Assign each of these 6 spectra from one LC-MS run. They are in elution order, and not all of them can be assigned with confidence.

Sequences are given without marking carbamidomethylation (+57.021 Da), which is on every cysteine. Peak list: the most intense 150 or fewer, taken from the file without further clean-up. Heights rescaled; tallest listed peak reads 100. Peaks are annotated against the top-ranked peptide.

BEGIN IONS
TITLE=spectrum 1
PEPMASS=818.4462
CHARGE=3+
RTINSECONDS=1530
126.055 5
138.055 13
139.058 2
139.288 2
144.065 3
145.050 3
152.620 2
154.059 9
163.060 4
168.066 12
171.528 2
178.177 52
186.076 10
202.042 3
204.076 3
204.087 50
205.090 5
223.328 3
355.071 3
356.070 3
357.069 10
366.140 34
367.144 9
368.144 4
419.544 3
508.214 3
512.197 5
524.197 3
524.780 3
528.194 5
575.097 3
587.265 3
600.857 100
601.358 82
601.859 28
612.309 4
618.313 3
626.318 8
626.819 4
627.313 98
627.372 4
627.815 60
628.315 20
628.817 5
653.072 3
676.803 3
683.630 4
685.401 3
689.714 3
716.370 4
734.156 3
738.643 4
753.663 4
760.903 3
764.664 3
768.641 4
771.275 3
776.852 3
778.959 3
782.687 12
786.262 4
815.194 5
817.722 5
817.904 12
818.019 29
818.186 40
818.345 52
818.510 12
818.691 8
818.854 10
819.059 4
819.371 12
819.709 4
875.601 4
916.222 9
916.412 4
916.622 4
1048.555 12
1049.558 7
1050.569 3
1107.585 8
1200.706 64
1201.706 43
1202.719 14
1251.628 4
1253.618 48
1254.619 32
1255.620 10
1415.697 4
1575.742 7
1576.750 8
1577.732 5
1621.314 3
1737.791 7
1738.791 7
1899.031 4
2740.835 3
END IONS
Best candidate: unidentified

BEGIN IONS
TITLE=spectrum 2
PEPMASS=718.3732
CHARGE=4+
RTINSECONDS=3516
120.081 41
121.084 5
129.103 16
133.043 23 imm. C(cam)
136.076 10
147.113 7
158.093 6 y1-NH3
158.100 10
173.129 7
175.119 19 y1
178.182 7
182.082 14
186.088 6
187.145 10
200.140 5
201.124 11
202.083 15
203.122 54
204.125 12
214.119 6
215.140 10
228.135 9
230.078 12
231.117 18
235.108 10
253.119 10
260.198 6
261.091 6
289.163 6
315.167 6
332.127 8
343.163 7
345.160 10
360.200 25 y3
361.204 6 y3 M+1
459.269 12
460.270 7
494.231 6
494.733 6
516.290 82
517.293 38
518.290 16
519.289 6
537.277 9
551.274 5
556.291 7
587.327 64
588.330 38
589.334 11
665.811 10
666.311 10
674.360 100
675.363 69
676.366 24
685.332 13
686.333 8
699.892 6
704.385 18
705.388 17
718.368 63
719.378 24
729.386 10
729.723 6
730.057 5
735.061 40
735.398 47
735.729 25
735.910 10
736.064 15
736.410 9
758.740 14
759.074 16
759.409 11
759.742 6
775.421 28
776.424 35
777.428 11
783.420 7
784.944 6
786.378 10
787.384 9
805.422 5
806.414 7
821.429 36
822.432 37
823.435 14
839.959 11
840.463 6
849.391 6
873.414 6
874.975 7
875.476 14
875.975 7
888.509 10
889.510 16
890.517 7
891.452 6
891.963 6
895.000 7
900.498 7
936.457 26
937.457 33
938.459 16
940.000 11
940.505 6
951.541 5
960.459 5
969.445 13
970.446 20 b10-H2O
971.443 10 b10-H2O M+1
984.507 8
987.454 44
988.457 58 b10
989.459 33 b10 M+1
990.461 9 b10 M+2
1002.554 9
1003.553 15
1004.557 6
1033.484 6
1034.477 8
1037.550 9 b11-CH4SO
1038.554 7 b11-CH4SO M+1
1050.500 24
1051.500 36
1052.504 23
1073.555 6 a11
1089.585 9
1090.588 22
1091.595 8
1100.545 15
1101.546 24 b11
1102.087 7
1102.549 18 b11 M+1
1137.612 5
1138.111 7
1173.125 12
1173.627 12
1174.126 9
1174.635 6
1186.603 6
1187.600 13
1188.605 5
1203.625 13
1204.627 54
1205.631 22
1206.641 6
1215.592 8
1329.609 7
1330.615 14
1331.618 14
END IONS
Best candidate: M(ox)GGAPLTACLLALSLAGTVLAPGCGAAQGR 30% / other 70%
Probably mixed in: LTGFHETSNINDFSAGVANR, charge 3, m/z 717.35; its peaks: b2 215.140, y2 289.163, y4 459.269, y5 516.290, b5 556.291, y6 587.327, y7 674.360, b6 685.332, b7 786.378, y8 821.429, b8 873.414, y9 936.457, b9 987.454, y10 1050.500, b10 1100.545, b12 1329.609

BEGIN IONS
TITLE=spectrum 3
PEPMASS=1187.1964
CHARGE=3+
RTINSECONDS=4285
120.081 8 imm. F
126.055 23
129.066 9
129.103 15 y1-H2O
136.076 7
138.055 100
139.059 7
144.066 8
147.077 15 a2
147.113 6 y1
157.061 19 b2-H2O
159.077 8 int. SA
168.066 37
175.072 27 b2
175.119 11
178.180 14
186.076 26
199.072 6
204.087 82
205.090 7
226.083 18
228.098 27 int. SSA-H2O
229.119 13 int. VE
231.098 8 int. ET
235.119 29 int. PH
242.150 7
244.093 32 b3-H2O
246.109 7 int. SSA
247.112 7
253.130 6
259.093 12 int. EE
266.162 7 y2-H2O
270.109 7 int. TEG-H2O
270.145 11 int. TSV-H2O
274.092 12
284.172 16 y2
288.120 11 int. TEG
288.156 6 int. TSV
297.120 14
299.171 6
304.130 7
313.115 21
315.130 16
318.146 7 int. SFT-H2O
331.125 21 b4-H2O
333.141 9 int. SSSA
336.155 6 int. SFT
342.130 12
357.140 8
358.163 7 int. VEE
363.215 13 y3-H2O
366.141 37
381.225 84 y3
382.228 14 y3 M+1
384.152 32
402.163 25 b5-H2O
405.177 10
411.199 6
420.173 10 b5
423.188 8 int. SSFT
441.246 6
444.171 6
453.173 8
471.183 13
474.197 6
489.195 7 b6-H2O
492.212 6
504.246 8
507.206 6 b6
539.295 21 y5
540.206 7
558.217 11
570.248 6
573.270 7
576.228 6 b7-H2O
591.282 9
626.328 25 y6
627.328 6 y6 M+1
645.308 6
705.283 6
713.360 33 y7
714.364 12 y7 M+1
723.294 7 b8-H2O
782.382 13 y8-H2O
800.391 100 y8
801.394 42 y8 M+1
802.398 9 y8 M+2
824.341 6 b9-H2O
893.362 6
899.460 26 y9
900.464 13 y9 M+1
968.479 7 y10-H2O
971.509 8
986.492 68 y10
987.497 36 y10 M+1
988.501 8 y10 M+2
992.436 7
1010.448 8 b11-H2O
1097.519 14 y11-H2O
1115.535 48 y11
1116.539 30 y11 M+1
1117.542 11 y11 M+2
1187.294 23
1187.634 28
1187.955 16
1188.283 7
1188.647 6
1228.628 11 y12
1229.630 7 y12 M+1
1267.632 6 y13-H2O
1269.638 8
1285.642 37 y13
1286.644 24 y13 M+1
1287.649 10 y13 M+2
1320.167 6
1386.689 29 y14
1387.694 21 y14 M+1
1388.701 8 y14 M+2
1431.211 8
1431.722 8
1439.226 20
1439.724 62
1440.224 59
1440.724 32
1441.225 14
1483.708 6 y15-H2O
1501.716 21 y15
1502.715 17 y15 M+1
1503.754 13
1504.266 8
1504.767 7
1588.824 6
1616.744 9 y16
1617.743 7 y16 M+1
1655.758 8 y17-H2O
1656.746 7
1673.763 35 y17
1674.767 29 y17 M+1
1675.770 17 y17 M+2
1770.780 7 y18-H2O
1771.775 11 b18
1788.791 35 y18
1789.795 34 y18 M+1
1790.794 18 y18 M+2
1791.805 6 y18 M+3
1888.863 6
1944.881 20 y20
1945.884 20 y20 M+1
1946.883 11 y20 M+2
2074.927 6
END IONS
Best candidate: SSSSASSFTSVVEETEGVDGDDTGLESVSSSGTPHK 99%

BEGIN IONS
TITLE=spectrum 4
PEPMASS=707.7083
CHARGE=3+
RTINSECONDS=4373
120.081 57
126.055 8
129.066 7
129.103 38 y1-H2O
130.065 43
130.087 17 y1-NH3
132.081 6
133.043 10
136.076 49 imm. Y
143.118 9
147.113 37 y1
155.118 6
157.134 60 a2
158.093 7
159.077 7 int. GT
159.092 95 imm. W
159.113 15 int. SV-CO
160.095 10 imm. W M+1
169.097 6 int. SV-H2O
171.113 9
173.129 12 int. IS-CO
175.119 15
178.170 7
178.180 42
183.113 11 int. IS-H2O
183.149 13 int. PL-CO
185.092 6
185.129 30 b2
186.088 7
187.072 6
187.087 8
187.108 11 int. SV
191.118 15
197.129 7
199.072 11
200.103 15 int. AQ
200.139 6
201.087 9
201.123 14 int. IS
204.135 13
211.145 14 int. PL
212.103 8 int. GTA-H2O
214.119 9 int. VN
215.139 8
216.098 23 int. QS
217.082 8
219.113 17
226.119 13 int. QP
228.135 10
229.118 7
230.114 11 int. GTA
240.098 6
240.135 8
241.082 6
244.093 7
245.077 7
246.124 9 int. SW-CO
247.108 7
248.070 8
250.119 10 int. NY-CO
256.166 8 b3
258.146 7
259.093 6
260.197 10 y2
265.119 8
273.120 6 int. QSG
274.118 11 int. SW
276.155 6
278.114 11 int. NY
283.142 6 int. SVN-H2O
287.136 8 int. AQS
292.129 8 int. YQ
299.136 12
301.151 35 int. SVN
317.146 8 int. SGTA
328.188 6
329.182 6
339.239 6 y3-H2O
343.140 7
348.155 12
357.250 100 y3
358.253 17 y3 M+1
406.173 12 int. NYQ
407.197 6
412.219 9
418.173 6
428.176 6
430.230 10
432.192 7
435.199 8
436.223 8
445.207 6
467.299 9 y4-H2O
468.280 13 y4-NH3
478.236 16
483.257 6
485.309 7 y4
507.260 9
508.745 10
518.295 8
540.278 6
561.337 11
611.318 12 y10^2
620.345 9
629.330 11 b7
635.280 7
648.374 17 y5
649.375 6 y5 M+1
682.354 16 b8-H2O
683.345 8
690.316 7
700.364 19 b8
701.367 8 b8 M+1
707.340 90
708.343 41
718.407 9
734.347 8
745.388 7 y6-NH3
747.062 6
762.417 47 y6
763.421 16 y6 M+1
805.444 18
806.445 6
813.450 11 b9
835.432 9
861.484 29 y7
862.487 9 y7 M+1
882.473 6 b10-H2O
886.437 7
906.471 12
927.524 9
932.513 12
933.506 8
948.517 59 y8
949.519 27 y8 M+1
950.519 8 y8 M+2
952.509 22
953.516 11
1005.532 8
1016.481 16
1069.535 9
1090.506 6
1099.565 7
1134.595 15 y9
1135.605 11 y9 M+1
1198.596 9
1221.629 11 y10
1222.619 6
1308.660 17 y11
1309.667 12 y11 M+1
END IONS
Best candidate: AIAQSGTAISSWSVNYQPLK 99%

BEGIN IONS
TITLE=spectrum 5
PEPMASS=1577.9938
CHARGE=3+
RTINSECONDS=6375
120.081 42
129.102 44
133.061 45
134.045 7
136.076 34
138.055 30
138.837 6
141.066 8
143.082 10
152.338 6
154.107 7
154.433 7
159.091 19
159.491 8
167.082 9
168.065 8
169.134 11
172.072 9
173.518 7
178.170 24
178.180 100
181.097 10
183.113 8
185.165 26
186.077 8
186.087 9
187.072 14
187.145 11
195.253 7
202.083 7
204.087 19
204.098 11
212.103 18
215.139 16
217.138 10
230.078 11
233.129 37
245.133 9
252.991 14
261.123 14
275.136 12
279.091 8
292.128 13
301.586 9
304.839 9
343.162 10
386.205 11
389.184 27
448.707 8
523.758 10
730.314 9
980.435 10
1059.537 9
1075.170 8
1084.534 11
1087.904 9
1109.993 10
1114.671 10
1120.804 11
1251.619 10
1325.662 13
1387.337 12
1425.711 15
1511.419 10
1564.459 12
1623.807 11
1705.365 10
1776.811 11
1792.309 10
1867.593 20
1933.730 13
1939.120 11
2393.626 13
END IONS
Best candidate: unknown

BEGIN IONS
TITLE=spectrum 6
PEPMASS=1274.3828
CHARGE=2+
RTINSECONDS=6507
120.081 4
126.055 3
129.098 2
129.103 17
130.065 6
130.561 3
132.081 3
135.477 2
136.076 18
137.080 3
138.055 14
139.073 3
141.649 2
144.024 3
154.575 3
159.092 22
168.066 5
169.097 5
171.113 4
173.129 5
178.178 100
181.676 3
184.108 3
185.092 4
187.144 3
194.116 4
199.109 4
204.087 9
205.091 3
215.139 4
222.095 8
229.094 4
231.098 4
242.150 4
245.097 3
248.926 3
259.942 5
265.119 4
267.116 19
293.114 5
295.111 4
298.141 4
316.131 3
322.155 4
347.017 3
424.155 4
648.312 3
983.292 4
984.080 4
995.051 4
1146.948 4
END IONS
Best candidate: unidentified

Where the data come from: Sample details: organism: Mus musculus; material: brain; treatment: hexosaminidase. The protease here was trypsin. Fragmentation by HCD; spectra measured on Orbitrap Fusion Lumos.